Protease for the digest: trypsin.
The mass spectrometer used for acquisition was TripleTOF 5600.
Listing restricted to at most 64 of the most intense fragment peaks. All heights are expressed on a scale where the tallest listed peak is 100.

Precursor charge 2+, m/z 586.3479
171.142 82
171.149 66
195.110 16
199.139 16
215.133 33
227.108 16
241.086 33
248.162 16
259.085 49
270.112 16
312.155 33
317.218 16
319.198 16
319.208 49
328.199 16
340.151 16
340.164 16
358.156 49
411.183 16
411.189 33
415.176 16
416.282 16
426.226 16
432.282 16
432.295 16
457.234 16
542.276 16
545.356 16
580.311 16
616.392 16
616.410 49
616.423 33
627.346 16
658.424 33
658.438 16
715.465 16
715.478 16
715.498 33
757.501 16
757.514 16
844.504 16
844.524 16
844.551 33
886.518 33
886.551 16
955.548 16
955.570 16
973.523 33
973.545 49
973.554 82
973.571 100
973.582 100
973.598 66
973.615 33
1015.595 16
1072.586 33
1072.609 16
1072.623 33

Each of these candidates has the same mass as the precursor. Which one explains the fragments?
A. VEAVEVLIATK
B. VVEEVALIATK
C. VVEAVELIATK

The answer is B, VVEEVALIATK.

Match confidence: 0.99
What each peak is: y9 = 973.554 | a2 = 171.149 | y6 = 616.410 | y10 = 1072.623 | y2 = 248.162 | y3 = 319.198 | y4 = 432.282 | b4 = 457.234 | y5 = 545.356 | b6 = 627.346 | y7 = 715.465 | y8 = 844.504 | y9-H2O = 955.548